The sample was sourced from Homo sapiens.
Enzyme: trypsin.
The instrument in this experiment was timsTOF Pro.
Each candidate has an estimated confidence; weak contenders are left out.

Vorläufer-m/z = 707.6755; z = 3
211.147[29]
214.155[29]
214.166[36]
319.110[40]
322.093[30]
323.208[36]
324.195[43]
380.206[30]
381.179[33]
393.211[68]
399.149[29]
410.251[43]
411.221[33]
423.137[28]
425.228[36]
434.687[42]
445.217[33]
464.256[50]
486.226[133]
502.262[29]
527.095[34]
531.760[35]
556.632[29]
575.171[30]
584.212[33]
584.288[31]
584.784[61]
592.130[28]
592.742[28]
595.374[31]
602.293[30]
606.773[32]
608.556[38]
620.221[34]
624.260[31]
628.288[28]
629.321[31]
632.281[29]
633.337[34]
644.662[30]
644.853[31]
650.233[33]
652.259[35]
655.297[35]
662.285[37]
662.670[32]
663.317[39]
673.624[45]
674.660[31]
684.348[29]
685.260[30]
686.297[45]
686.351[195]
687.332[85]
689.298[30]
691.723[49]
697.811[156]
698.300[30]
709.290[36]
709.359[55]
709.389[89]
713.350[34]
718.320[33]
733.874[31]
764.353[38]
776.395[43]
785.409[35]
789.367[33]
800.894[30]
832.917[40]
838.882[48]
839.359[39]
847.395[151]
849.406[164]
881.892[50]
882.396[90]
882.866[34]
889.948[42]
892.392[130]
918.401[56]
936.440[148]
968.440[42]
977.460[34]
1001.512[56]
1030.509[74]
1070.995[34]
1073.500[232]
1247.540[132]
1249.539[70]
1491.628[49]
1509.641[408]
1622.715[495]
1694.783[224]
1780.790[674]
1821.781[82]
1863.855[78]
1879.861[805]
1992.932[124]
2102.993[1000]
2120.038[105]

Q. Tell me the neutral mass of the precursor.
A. First m/z − 1.00728, then × 3: 2120.005 Da.

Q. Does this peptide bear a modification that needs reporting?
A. Yes: propionamide on C9 and propionamide on C15.

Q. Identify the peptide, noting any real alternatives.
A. QIVSALDFC(pam)HSYSIC(pam)HR (almost certain)

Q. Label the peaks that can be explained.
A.
m/z 214.155: a(2)
m/z 323.208: b(3)-H2O
m/z 324.195: b(3)-NH3
m/z 399.149: int C(pam)HS
m/z 411.221: b(4)-NH3
m/z 486.226: y(3)
m/z 584.288: b(10)-H2O²⁺
m/z 584.784: b(10)-NH3²⁺
m/z 628.288: b(11)-NH3²⁺
m/z 686.351: y(5)
m/z 689.298: y(10)-NH3²⁺
m/z 697.811: y(10)²⁺
m/z 709.389: b(7)-H2O
m/z 838.882: y(13)-NH3²⁺
m/z 847.395: y(13)²⁺
m/z 849.406: y(6)
m/z 881.892: y(14)-H2O²⁺
m/z 882.396: y(14)-NH3²⁺
m/z 936.440: y(7)
m/z 1030.509: b(9)-H2O
m/z 1073.500: y(8)
m/z 1247.540: y(9)
m/z 1491.628: y(11)-H2O
m/z 1509.641: y(11)
m/z 1622.715: y(12)
m/z 1780.790: y(14)
m/z 1879.861: y(15)
m/z 1992.932: y(16)

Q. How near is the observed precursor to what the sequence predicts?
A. The calculated m/z comes out at 707.6717, for an error of +5.4 ppm.

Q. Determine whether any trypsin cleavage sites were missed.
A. Zero.

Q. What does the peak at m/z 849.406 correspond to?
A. Identity of m/z 849.406: y(6) - the last 6 residues (YSICHR), charge 1+.